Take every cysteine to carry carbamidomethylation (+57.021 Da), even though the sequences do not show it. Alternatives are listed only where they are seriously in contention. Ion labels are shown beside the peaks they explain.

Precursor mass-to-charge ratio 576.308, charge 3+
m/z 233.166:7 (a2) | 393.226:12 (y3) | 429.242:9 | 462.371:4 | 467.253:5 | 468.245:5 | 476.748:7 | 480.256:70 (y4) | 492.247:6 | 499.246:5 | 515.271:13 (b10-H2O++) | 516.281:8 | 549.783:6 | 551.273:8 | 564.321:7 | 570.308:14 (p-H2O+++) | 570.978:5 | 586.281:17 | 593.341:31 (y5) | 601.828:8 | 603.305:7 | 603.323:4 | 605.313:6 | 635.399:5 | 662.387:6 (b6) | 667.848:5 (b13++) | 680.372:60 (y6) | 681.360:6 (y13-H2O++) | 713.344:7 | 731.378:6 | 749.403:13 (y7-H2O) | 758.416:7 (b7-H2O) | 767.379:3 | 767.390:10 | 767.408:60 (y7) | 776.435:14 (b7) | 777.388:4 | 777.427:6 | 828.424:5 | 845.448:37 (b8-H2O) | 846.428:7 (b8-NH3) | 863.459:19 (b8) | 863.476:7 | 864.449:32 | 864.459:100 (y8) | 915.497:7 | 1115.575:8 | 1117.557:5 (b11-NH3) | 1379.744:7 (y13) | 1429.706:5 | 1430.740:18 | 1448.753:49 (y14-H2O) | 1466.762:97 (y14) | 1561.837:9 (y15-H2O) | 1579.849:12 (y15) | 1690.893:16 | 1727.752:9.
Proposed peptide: FISKSVNSPSSISFAR
Match confidence: almost certain, 99%
Mods: none
Elemental formula: C77H123N21O24
Matched intensity: 71%
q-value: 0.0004
Protein match: Uncharacterized protein (A0A6M4B9K2)
Position in protein: 41-56
Precursor neutral mass: 1725.902 Da

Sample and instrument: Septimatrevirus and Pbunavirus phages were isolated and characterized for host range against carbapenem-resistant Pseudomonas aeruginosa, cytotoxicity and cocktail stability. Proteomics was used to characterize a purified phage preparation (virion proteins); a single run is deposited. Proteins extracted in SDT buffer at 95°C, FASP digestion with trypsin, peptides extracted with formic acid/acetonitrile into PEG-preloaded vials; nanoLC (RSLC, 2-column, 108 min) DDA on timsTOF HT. Cleavage enzyme: trypsin. Data were collected on timsTOF HT.